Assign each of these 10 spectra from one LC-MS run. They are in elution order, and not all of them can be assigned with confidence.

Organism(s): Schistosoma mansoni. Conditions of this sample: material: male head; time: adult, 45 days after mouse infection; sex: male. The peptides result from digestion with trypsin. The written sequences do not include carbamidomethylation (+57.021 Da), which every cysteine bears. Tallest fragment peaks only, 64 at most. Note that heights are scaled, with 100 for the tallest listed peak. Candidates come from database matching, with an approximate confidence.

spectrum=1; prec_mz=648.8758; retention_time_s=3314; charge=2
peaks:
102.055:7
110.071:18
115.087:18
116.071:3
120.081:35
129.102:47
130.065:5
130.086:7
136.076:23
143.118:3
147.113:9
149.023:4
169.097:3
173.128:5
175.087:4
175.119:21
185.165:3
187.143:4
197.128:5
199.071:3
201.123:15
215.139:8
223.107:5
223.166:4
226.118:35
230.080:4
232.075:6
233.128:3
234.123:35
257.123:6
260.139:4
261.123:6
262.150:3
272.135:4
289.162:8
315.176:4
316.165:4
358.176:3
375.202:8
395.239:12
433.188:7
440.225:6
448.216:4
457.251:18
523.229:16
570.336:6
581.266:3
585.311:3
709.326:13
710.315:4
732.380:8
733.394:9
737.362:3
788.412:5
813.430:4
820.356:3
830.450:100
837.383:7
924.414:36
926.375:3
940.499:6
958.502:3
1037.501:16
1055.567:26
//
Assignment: KLPQPYLPANR (confident)
PTMs: none | Matched intensity: 32% | From protein: Putative syntaxin binding protein-1,2,3 (A0A3Q0KLU6)
Ion assignments:
175.119	y1 +R
289.162	y2 +N
457.251	y4 +PA
570.336	y5 +L
733.394	y6 +Y
830.450	y7 +P
958.502	y8 +Q
1055.567	y9 +P
272.135	y2-17
440.225	y4-17
813.430	y7-17
136.076	immonium Y
Likely interfering peptide: NFISQGAYENR, 2+, precursor 649.81. Ions: b3 375.202, y4 581.266, y6 709.326, y7 837.383, y8 924.414, y9 1037.501

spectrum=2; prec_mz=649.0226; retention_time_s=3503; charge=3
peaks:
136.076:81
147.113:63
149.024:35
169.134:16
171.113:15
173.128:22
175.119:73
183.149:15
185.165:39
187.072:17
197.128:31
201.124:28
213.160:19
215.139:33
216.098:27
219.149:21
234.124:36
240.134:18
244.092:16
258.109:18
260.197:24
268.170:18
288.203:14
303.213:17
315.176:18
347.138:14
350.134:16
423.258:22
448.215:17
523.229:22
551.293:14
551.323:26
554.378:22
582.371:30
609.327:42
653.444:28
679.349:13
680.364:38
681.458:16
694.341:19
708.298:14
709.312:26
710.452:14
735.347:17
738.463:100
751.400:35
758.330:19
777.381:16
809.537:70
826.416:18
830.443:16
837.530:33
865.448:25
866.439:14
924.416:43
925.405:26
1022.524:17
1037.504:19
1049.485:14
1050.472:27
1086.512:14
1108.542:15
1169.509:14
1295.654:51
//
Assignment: KRPTVVGVNENAAGEYIK (confident)
PTMs: none | Matched intensity: 37%
Ion assignments:
147.113	y1 +K
260.197	y2 +I
423.258	y3 +Y
609.327	y5 +GE
680.364	y6 +A
751.400	y7 +A
865.448	y8 +N
1108.542	y10 +NE
582.371	b5
738.463	b7 +VG
837.530	b8 +V
554.378	a5
809.537	a8
258.109	internal-AGE
350.134	internal-GEY
136.076	immonium Y

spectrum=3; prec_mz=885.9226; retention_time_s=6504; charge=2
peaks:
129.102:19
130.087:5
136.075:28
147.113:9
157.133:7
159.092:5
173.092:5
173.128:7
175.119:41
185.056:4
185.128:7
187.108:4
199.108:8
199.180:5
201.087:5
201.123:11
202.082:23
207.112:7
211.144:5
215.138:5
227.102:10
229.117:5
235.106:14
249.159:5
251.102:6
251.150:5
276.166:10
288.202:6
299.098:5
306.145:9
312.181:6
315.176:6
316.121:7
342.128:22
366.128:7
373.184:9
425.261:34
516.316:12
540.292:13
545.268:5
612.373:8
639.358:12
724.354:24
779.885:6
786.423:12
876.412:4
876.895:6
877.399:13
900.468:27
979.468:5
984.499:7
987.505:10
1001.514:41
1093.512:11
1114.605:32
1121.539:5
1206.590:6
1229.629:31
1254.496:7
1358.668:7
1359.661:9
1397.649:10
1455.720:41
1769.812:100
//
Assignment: SNNPEDLTNFVDLHR (confident)
PTMs: none | Matched intensity: 50% | From protein: COP9 signalosome complex subunit 3 (A0A5K4FDN4)
Ion assignments:
175.119	y1 +R
312.181	y2 +H
425.261	y3 +L
540.292	y4 +D
639.358	y5 +V
786.423	y6 +F
900.468	y7 +N
1001.514	y8 +T
1114.605	y9 +L
1229.629	y10 +D
1358.668	y11 +E
1455.720	y12 +P
202.082	b2 +SN
316.121	b3 +N
984.499	y8-17
185.056	b2-17
299.098	b3-17
199.108	internal-PE-28
201.123	internal-DL-28
215.138	internal-LT
227.102	internal-PE
229.117	internal-DL
251.150	internal-LH
342.128	internal-PED
1359.661	y11 iso1

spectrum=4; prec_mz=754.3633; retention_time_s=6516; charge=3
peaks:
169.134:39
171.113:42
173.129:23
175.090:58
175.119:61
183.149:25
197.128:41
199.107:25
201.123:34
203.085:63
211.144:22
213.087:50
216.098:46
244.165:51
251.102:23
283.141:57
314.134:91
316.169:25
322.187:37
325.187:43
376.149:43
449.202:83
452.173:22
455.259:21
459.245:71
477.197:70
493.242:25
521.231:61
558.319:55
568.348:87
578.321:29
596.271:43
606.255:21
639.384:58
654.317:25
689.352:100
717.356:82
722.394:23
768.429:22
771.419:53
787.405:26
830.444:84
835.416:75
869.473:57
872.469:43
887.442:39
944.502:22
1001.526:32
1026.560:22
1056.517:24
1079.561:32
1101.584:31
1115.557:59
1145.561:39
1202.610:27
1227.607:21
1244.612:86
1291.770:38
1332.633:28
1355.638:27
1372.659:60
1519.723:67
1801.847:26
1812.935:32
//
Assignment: AMLSGPGQFQENETNVVHFR (confident)
PTMs: none | Matched intensity: 31% | From protein: Elongin-C (G4VL25)
Ion assignments:
175.119	y1 +R
322.187	y2 +F
459.245	y3 +H
558.319	y4 +V
771.419	y6 +NV
872.469	y7 +T
1001.526	y8 +E
1115.557	y9 +N
1244.612	y10 +E
1372.659	y11 +Q
1519.723	y12 +F
1801.847	y15 +PGQ
203.085	b2 +AM
316.169	b3 +L
1355.638	y11-17
175.090	a2
283.141	internal-PGQ

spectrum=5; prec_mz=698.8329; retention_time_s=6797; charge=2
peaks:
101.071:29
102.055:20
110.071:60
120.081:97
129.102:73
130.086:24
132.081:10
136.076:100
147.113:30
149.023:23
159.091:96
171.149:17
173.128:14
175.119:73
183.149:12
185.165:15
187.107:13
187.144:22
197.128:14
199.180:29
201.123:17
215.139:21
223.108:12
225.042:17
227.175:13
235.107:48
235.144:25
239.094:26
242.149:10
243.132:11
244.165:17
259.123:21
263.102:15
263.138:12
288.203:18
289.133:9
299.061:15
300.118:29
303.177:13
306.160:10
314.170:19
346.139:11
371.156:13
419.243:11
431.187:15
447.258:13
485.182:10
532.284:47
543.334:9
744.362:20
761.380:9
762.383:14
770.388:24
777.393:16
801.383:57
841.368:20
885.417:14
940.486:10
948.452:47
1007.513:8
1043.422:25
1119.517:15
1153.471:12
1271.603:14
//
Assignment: VYWFGPDGVSNR (confident)
PTMs: none | Matched intensity: 36%
Ion assignments:
175.119	y1 +R
532.284	y5
744.362	y7 +PD
801.383	y8 +G
948.452	y9 +F
263.138	b2 +VY
235.144	a2
120.081	immonium F
136.076	immonium Y
159.091	immonium W

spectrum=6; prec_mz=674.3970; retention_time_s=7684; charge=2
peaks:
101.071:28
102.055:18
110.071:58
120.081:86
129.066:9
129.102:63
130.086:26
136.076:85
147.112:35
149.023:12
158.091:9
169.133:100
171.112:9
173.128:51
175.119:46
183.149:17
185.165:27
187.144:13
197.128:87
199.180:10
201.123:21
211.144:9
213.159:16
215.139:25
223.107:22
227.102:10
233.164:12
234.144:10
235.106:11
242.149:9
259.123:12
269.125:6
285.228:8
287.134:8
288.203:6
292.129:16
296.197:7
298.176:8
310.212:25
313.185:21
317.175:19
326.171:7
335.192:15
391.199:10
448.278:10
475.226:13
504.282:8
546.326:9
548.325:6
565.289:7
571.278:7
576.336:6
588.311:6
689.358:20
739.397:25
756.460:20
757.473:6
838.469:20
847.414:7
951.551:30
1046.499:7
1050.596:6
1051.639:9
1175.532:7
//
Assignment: SLPVLVYQITSK (confident)
PTMs: none | Matched intensity: 36% | From protein: proline--tRNA ligase (A0A3Q0KDH6)
Ion assignments:
147.112	y1 +K
234.144	y2 +S
335.192	y3 +T
448.278	y4 +I
576.336	y5 +Q
739.397	y6 +Y
838.469	y7 +V
951.551	y8 +L
201.123	b2 +SL
298.176	b3 +P
129.102	y1-18
130.086	y1-17
173.128	a2
310.212	internal-LPV
391.199	internal-VYQ
504.282	internal-LVYQ
101.071	immonium Q
136.076	immonium Y

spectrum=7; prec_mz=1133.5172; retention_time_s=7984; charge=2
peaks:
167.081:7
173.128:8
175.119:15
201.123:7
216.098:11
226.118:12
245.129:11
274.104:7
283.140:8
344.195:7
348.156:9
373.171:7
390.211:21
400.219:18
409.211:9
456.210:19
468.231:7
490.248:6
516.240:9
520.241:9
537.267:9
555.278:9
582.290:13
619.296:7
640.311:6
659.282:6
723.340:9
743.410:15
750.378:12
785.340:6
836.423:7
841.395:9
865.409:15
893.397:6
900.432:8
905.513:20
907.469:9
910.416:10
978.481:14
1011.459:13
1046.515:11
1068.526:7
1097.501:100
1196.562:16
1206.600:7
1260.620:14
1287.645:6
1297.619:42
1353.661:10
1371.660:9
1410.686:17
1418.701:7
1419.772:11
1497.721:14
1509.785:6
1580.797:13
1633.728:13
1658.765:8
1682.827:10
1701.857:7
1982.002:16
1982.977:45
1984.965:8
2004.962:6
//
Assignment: YTTNEPYSWITYQEVDEK (possible)
Ion assignments:
490.248	y4
619.296	y5 +E
910.416	y7 +YQ
1011.459	y8 +T
373.171	y3-18
893.397	y7-17
348.156	b3-18

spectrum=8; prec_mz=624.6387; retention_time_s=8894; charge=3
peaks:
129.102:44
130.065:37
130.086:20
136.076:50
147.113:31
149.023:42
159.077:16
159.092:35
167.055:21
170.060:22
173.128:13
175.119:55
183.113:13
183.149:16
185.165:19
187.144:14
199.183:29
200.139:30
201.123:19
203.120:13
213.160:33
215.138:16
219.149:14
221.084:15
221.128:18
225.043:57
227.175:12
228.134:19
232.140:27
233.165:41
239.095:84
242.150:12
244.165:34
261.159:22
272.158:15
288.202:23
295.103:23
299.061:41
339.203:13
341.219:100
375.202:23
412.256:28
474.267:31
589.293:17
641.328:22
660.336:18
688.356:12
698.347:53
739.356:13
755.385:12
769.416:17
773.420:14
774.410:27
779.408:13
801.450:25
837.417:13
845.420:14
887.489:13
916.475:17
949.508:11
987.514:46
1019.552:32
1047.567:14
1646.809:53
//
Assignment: WPLQGWSATFGGGDAPPK (probable)
PTMs: none | Matched intensity: 24%
Ion assignments:
147.113	y1 +K
244.165	y2 +P
341.219	y3 +P
412.256	y4 +A
641.328	y7 +GGD
698.347	y8 +G
845.420	y9 +F
129.102	y1-18
130.086	y1-17
837.417	b7-18
339.203	internal-PLQ
159.092	immonium W

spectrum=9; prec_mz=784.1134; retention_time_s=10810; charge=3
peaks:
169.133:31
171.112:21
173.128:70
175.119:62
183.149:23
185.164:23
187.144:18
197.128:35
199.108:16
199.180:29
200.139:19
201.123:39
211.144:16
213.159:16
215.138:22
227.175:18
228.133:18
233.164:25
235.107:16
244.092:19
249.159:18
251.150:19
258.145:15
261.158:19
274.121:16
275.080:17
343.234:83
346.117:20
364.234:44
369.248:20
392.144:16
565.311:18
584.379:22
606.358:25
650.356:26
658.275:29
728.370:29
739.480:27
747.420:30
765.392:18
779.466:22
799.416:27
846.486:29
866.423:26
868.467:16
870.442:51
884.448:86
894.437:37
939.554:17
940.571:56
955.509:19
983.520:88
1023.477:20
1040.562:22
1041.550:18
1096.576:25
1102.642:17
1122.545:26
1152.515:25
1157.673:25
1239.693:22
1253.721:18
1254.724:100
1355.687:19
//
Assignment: LLHLEYDVLPPTLVTAVVTEK (probable)
PTMs: none | Matched intensity: 26%
Ion assignments:
747.420	y7
846.486	y8 +V
1157.673	y11 +PTL
1254.724	y12 +P
227.175	b2 +LL
364.234	b3 +H
606.358	b5 +LE
884.448	b7 +YD
983.520	b8 +V
258.145	y2-18
199.180	a2

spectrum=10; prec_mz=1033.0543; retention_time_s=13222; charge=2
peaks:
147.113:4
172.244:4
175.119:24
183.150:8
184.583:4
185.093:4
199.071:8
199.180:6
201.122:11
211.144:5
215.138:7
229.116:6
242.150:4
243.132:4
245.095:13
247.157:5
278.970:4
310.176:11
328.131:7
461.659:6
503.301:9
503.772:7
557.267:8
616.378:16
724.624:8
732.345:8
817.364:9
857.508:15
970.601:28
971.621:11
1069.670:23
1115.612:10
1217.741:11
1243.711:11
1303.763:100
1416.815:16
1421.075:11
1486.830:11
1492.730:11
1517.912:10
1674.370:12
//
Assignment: DTSPM(+15.99)TLSFVLQILSQLR (probable)
PTMs: oxidation on M5 | Matched intensity: 56% | From protein: Dolichyl-diphosphooligosaccharide--protein glycosyltransferase subunit 2 (G4LWX4)
Ion assignments:
175.119	y1 +R
503.301	y4 +SQL
616.378	y5 +L
857.508	y7 +QI
970.601	y8 +L
1069.670	y9 +V
1303.763	y11 +SF
1517.912	y13 +TL
199.071	b2-18
185.093	internal-SP
201.122	internal-LS
215.138	internal-TL
242.150	internal-LQ
245.095	internal-PM(+15.99)